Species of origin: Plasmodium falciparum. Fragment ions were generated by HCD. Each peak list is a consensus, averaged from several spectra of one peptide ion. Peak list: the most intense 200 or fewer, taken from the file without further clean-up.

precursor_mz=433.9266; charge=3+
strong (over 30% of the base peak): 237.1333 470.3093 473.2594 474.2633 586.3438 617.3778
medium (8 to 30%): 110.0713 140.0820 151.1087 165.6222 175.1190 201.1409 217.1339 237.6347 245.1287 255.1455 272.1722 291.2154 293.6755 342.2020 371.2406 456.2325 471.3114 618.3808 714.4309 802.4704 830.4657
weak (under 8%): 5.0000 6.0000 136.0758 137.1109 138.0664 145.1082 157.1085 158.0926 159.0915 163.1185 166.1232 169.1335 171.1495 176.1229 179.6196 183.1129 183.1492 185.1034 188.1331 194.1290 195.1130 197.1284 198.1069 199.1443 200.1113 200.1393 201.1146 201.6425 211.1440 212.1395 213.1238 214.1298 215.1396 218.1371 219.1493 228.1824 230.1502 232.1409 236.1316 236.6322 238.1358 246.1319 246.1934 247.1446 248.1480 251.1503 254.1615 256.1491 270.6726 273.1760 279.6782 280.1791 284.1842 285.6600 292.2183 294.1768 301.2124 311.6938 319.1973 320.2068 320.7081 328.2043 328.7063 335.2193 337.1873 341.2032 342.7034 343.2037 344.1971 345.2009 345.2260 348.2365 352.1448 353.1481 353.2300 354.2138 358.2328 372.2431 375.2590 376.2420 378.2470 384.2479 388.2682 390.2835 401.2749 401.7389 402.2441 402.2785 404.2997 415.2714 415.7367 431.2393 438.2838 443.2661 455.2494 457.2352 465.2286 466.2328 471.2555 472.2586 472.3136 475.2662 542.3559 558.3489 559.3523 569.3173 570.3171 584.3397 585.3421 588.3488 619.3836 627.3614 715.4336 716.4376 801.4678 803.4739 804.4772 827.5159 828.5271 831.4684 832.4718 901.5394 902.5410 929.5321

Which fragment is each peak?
[(175.1190, "y1 +R"), (272.1722, "y2 +P"), (371.2406, "y3 +V"), (470.3093, "y4 +V"), (617.3778, "y5 +F"), (714.4309, "y6 +P"), (827.5159, "y7 +L"), (301.2124, "b1 +[iTRAQ4plex]-R"), (151.1087, "b1^2+"), (358.2328, "b2 +G"), (179.6196, "b2^2+"), (473.2594, "b3 +D"), (237.1333, "b3^2+"), (586.3438, "b4 +L"), (293.6755, "b4^2+"), (342.2020, "b5^2+ +P"), (830.4657, "b6 +F"), (415.7367, "b6^2+"), (929.5321, "b7 +V"), (157.1085, "y1-18"), (158.0926, "y1-17"), (254.1615, "y2-18"), (255.1455, "y2-17"), (353.2300, "y3-18"), (354.2138, "y3-17"), (341.2032, "b2-17"), (455.2494, "b3-18"), (456.2325, "b3-17"), (569.3173, "b4-17"), (558.3489, "a4"), (802.4704, "a6"), (901.5394, "a7"), (169.1335, "internal VP-28"), (171.1495, "internal VV-28"), (183.1492, "internal LP-28"), (197.1284, "internal VP"), (199.1443, "internal VV"), (211.1440, "internal LP"), (217.1339, "internal PF-28"), (219.1493, "internal FV-28"), (245.1287, "internal PF"), (247.1446, "internal FV"), (344.1971, "internal PFV"), (443.2661, "internal PFVV"), (145.1082, "cleaved tag"), (176.1229, "y1 M+1"), (218.1371, "internal PF-28 M+1"), (237.6347, "b3^2+ M+1"), (238.1358, "b3^2+ M+2"), (246.1319, "internal PF M+1"), (248.1480, "internal FV M+1"), (256.1491, "y2-17 M+1"), (273.1760, "y2 M+1"), (294.1768, "b4^2+ M+1"), (342.7034, "b5^2+ M+1"), (343.2037, "b5^2+ M+2"), (345.2009, "internal PFV M+1"), (372.2431, "y3 M+1"), (457.2352, "b3-17 M+1"), (471.3114, "y4 M+1"), (472.3136, "y4 M+2"), (474.2633, "b3 M+1"), (475.2662, "b3 M+2"), (559.3523, "a4 M+1"), (570.3171, "b4-17 M+1"), (618.3808, "y5 M+1"), (619.3836, "y5 M+2"), (715.4336, "y6 M+1"), (716.4376, "y6 M+2"), (803.4739, "a6 M+1"), (804.4772, "a6 M+2"), (828.5271, "y7 M+1"), (831.4684, "b6 M+1"), (832.4718, "b6 M+2"), (902.5410, "a7 M+1")]

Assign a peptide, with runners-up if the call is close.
{"[iTRAQ4plex]-RGDLPFVVPR": 0.99}

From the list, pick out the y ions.
y1, y2, y3, y4, y5, y6 and y7.

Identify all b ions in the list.
b1, b2, b3, b4, b5, b6 and b7.